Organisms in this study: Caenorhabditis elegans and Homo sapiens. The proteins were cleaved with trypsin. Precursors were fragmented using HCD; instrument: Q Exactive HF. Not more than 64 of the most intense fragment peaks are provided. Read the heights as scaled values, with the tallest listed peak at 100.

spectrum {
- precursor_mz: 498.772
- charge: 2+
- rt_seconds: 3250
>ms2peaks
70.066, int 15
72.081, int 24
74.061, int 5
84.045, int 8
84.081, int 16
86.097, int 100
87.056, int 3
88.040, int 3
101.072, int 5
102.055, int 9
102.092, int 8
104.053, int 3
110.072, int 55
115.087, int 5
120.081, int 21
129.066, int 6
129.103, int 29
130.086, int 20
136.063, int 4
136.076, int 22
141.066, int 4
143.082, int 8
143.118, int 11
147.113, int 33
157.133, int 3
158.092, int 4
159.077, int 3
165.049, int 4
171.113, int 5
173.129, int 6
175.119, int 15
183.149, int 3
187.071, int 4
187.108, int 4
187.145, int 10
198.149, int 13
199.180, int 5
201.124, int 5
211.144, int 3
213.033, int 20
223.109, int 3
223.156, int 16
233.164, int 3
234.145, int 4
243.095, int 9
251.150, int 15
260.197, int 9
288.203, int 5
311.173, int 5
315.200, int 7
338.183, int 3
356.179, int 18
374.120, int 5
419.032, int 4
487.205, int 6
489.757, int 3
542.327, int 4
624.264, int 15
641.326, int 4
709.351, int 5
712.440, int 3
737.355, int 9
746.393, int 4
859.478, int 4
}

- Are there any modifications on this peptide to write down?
  No, there is none to report.

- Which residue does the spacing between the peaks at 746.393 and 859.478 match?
  A gap of 113.085 fits leucine or isoleucine (L/I), residue mass 113.084.

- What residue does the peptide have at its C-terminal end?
  Lysine [K].

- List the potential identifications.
  #1 HLDEELLK - 0.99

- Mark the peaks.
  84.045 (immonium E-H2O), 84.081 (immonium K-NH3), 86.097 (immonium L/I), 88.040 (immonium D), 102.055 (immonium E), 110.072 (immonium H), 129.103 (y1-H2O+), 130.086 (y1-NH3+), 147.113 (y1+), 223.156 (a2+), 251.150 (b2+), 260.197 (y2+), 338.183 (a3+), 374.120 (DEE internal), 487.205 (LDEE internal), 624.264 (b5+), 746.393 (y6+), 859.478 (y7+)

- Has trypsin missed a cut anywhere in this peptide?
  None present.